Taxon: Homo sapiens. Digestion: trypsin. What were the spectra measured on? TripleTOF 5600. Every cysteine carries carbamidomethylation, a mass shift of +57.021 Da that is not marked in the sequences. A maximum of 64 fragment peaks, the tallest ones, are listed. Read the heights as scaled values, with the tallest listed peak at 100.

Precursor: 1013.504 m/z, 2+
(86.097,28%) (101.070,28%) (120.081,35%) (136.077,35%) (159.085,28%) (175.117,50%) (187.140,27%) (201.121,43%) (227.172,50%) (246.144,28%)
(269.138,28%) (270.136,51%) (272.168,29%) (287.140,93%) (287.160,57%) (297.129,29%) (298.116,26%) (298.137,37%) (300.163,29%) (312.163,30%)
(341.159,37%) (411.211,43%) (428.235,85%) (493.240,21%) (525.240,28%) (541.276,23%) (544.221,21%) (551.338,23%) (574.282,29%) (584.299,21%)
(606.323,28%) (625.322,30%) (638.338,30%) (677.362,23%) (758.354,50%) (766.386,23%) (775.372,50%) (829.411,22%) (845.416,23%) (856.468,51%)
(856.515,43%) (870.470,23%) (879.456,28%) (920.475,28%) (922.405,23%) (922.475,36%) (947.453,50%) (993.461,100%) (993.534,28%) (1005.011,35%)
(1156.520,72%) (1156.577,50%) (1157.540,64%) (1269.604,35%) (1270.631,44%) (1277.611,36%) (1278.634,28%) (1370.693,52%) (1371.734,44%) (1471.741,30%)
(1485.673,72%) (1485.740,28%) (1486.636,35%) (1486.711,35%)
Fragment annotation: y1 +R (175.117); y5 (574.282); y7 +NS (775.372); y9 +AF (993.461); y10 +Y (1156.520); y11 +L (1269.604); y13 +DT (1485.673); b7 (870.470); b2-H2O (297.129); b2-NH3 (298.116); a1 (101.070); Imm-L/I (86.097); Imm-F (120.081); Imm-Y (136.077)
Suggested sequence: QWLIDTLYAFNSGNVER, 99%
Formula: C92H136N24O28
Theoretical neutral mass: 2024.9956 Da
Intensity explained: 25%
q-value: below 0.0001
Precursor neutral mass: 2024.993 Da
Order taken from the database: Q1-I4, D5-T6, A9-F10, N11-S12, G13-E16